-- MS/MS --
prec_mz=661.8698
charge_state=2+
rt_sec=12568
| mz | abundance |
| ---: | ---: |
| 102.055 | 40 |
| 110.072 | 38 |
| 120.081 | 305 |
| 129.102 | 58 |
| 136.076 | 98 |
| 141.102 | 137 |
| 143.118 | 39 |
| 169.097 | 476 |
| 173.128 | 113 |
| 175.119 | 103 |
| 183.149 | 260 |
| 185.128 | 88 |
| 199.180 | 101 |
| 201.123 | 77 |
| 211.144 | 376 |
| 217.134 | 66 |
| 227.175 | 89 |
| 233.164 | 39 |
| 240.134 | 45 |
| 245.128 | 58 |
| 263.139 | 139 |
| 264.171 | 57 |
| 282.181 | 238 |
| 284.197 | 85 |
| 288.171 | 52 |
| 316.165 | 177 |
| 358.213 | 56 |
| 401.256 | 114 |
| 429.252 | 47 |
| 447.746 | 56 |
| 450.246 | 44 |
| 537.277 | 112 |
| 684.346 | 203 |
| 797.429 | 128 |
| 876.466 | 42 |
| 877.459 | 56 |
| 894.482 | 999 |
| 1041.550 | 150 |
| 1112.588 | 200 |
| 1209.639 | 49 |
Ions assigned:
175.119	y(1) +R
450.246	y(4) +AFG
537.277	y(5) +S
684.346	y(6) +F
797.429	y(7) +L
894.482	y(8) +P
447.746	y(8)^2+
1041.550	y(9) +F
1112.588	y(10) +A
1209.639	y(11) +P
211.144	b(2) +LP
282.181	b(3) +A
429.252	b(4) +F
876.466	y(8)-18
877.459	y(8)-17
264.171	b(3)-18
183.149	a(2)
401.256	a(4)
141.102	internal PA-28
169.097	internal PA
217.134	internal FP-28
245.128	internal FP
316.165	internal PAF
358.213	internal FPL
120.081	Imm-F
Proposed peptides:
* LPAFPLFSAFGR (prob. 99%)
Mods: none
Calculated monoisotopic mass: 1321.7183 Da
Mass error: +5.1 ppm
Explained intensity: 80%
Protein match: Choline transporter-like protein 2 (SLC44A2, Q8IWA5)
Residues: 485-496
Species: Homo sapiens
Precursor neutral mass: 1321.725 Da

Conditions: Origin (species): Homo sapiens. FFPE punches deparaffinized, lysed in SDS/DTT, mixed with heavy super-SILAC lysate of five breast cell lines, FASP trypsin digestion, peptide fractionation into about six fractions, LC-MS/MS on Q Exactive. Recorded for this sample: material: breast tumour tissue (FFPE) spiked with super-SILAC mix. Which fragmentation method? HCD.